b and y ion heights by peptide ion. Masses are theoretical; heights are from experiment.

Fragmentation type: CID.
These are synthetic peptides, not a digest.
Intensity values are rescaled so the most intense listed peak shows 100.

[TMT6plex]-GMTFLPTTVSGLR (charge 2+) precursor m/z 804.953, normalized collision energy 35
(287.192 11.0%) <b1>
(288.203 2.0%) <y2>
(345.224 2.0%) <y3>
(418.232 20.0%) <b2>
(432.257 5.0%) <y4>
(519.280 22.0%) <b3>
(531.325 11.0%) <y5>
(545.816 1.0%) <y10 2+>
(596.340 2.0%) <y11 2+>
(632.373 6.0%) <y6>
(666.348 52.0%) <b4>
(733.420 6.0%) <y7>
(779.432 100.0%) <b5>
(830.473 80.0%) <y8>
(876.485 2.0%) <b6>
(943.557 27.0%) <y9>
(977.533 8.0%) <b7>
(1078.580 7.0%) <b8>
(1090.625 24.0%) <y10>
(1177.649 8.0%) <b9>
(1191.673 31.0%) <y11>
(1264.681 7.0%) <b10>
(1321.702 6.0%) <b11>
(1322.714 13.0%) <y12>
(1434.786 12.0%) <b12>

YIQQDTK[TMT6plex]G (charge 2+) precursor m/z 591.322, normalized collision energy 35
(277.155 10.0%) <b2>
(405.213 22.0%) <b3>
(433.297 23.0%) <y2>
(453.248 65.0%) <y6 2+>
(509.790 6.0%) <y7 2+>
(533.272 19.0%) <b4>
(534.345 38.0%) <y3>
(553.806 100.0%) <b7 2+>
(648.299 18.0%) <b5>
(649.372 45.0%) <y4>
(749.346 9.0%) <b6>
(777.430 45.0%) <y5>
(905.489 21.0%) <y6>

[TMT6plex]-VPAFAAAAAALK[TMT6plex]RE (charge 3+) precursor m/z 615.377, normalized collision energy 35
(329.239 12.0%) <b1>
(387.755 1.0%) <y4 2+>
(458.793 2.0%) <y6 2+>
(494.311 1.0%) <y7 2+>
(497.328 2.0%) <b3>
(529.830 2.0%) <y8 2+>
(565.348 1.0%) <y9 2+>
(600.867 2.0%) <y10 2+>
(644.397 5.0%) <b4>
(661.419 1.0%) <y3>
(674.401 3.0%) <y11 2+>
(709.919 2.0%) <y12 2+>
(715.434 3.0%) <b5>
(758.446 100.0%) <y13 2+>
(770.984 1.0%) <b12 2+>
(774.503 1.0%) <y4>
(786.471 1.0%) <b6>
(845.541 15.0%) <y5>
(857.508 1.0%) <b7>
(916.578 2.0%) <y6>
(987.615 2.0%) <y7>
(1058.652 2.0%) <y8>
(1129.689 1.0%) <y9>

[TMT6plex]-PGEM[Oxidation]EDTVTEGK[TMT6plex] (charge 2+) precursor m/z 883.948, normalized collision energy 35
(376.276 6.0%) <y1>
(384.244 5.0%) <b2>
(432.255 2.0%) <y6 2+>
(433.297 55.0%) <y2>
(513.287 41.0%) <b3>
(562.340 14.0%) <y3>
(660.322 3.0%) <b4>
(663.387 35.0%) <y4>
(762.456 15.0%) <y5>
(789.365 11.0%) <b5>
(863.504 100.0%) <y6>
(904.392 38.0%) <b6>
(978.531 23.0%) <y7>
(1005.440 6.0%) <b7>
(1104.508 13.0%) <b8>
(1107.573 13.0%) <y8>
(1205.556 5.0%) <b9>
(1254.609 12.0%) <y9>
(1334.598 23.0%) <b10>
(1383.651 2.0%) <y10>
(1391.620 5.0%) <b11>
(1440.673 3.0%) <y11>

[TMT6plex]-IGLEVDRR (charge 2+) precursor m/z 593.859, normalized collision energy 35
(175.119 17.0%) <y1>
(331.220 51.0%) <y2>
(343.254 5.0%) <b1>
(400.276 2.0%) <b2>
(446.247 1.0%) <y3>
(506.803 20.0%) <b7 2+>
(513.360 8.0%) <b3>
(545.315 6.0%) <y4>
(642.402 14.0%) <b4>
(674.358 1.0%) <y5>
(741.471 3.0%) <b5>
(844.464 3.0%) <y7>
(856.498 100.0%) <b6>
(1012.599 43.0%) <b7>

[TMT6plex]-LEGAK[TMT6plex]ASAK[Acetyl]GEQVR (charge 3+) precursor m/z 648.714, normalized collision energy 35
(274.187 2.0%) <y2>
(343.254 14.0%) <b1>
(402.246 19.0%) <y3>
(472.297 27.0%) <b2>
(479.310 25.0%) <b5 2+>
(514.829 21.0%) <b6 2+>
(529.318 7.0%) <b3>
(531.289 2.0%) <y4>
(558.345 30.0%) <b7 2+>
(588.310 19.0%) <y5>
(593.863 34.0%) <b8 2+>
(600.355 10.0%) <b4>
(672.893 9.0%) <y10 2+>
(678.916 56.0%) <b9 2+>
(707.427 29.0%) <b10 2+>
(708.412 9.0%) <y11 2+>
(736.923 67.0%) <y12 2+>
(758.416 19.0%) <y6>
(771.948 83.0%) <b11 2+>
(801.444 42.0%) <y13 2+>
(829.453 15.0%) <y7>
(835.978 100.0%) <b12 2+>
(885.512 61.0%) <b13 2+>
(916.485 18.0%) <y8>
(957.613 3.0%) <b5>
(987.522 14.0%) <y9>
(1028.651 2.0%) <b6>
(1115.682 1.0%) <b7>
(1186.720 2.0%) <b8>

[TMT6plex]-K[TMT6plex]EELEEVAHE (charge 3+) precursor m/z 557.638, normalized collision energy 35
(285.119 12.0%) <y2>
(356.156 3.0%) <y3>
(358.739 3.0%) <b2 2+>
(423.260 6.0%) <b3 2+>
(455.225 3.0%) <y4>
(479.802 4.0%) <b4 2+>
(542.743 9.0%) <y9 2+>
(544.324 10.0%) <b5 2+>
(584.267 1.0%) <y5>
(587.428 1.0%) <b1>
(608.845 29.0%) <b6 2+>
(658.379 42.0%) <b7 2+>
(693.898 100.0%) <b8 2+>
(713.310 2.0%) <y6>
(762.427 2.0%) <b9 2+>

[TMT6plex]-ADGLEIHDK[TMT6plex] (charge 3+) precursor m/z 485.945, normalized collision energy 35
(301.207 2.0%) <b1>
(314.684 83.0%) <y3 2+>
(371.226 73.0%) <y4 2+>
(376.276 69.0%) <y1>
(416.234 22.0%) <b2>
(435.748 6.0%) <y5 2+>
(473.256 15.0%) <b3>
(491.303 51.0%) <y2>
(492.290 15.0%) <y6 2+>
(520.801 26.0%) <y7 2+>
(540.780 23.0%) <b8 2+>
(578.314 3.0%) <y8 2+>
(586.340 18.0%) <b4>
(628.362 46.0%) <y3>
(715.382 100.0%) <b5>
(741.446 4.0%) <y4>
(828.466 71.0%) <b6>

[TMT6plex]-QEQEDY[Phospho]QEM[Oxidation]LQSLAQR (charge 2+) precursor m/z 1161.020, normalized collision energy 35
(358.229 6.0%) <b1>
(374.215 3.0%) <y3>
(487.299 20.0%) <y4>
(574.331 14.0%) <y5>
(615.330 16.0%) <b3>
(702.389 7.0%) <y6>
(744.373 15.0%) <b4>
(789.337 3.0%) <y12 2+>
(815.473 19.0%) <y7>
(853.858 2.0%) <y13 2+>
(859.399 70.0%) <b5>
(917.888 100.0%) <y14 2+>
(962.509 8.0%) <y8>
(1091.551 19.0%) <y9>
(1102.429 6.0%) <b6>
(1219.610 3.0%) <y10>
(1230.488 11.0%) <b7>
(1359.530 23.0%) <b8>
(1462.640 27.0%) <y11>
(1506.566 9.0%) <b9>
(1577.667 8.0%) <y12>
(1619.650 8.0%) <b10>
(1706.709 3.0%) <y13>
(1747.708 8.0%) <b11>
(1947.824 6.0%) <b13>

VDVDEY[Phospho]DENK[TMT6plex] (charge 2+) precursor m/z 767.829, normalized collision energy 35
(314.171 5.0%) <b3>
(376.276 64.0%) <y1>
(429.198 19.0%) <b4>
(489.213 7.0%) <y5 2+>
(490.319 65.0%) <y2>
(553.734 6.0%) <y6 2+>
(558.241 21.0%) <b5>
(611.247 39.0%) <y7 2+>
(619.361 42.0%) <y3>
(660.782 100.0%) <y8 2+>
(718.295 42.0%) <y9 2+>
(734.388 76.0%) <y4>
(801.270 22.0%) <b6>
(916.297 19.0%) <b7>
(977.418 79.0%) <y5>
(1045.340 24.0%) <b8>
(1106.460 32.0%) <y6>
(1159.383 19.0%) <b9>
(1221.487 41.0%) <y7>
(1320.556 2.0%) <y8>

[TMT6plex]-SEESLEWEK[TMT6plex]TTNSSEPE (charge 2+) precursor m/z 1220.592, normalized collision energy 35
(446.245 3.1%) <b2>
(575.287 6.2%) <b3>
(662.263 4.2%) <y6>
(775.404 6.2%) <b5>
(788.917 5.2%) <b9 2+>
(839.440 4.2%) <b10 2+>
(889.964 5.2%) <b11 2+>
(904.446 17.7%) <b6>
(933.452 1.0%) <y14 2+>
(946.986 10.4%) <b12 2+>
(990.502 13.5%) <b13 2+>
(1034.018 10.4%) <b14 2+>
(1062.495 2.1%) <y16 2+>
(1090.525 17.7%) <b7>
(1098.539 100.0%) <b15 2+>
(1147.065 10.4%) <b16 2+>
(1350.659 5.2%) <y10>
(1536.738 11.5%) <y11>
(1576.826 7.3%) <b9>
(1665.781 4.2%) <y12>
(1677.874 3.1%) <b10>
(1778.865 3.1%) <y13>
(1865.897 4.2%) <y14>
(1994.939 2.1%) <y15>

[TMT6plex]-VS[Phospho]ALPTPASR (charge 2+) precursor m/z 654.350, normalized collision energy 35
(262.151 2.0%) <y2>
(329.239 23.0%) <b1>
(371.216 1.0%) <y7 2+>
(430.241 23.0%) <y4>
(490.234 2.0%) <y9 2+>
(496.237 13.0%) <b2>
(531.289 3.0%) <y5>
(567.274 12.0%) <b3>
(628.341 100.0%) <y6>
(680.358 61.0%) <b4>
(741.425 24.0%) <y7>
(777.411 2.0%) <b5>
(812.462 65.0%) <y8>
(878.459 4.0%) <b6>
(979.461 6.0%) <y9>
(1046.548 3.0%) <b8>
(1133.581 2.0%) <b9>

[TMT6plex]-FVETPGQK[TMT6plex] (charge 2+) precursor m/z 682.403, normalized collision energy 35
(329.708 2.0%) <y4 2+>
(376.276 30.0%) <y1>
(377.239 44.0%) <b1>
(476.307 32.0%) <b2>
(504.334 6.0%) <y2>
(561.356 14.0%) <y3>
(605.350 67.0%) <b3>
(658.409 100.0%) <y4>
(706.397 56.0%) <b4>
(759.456 57.0%) <y5>
(803.450 2.0%) <b5>
(860.472 4.0%) <b6>
(888.499 31.0%) <y6>
(987.567 44.0%) <y7>
(988.530 27.0%) <b7>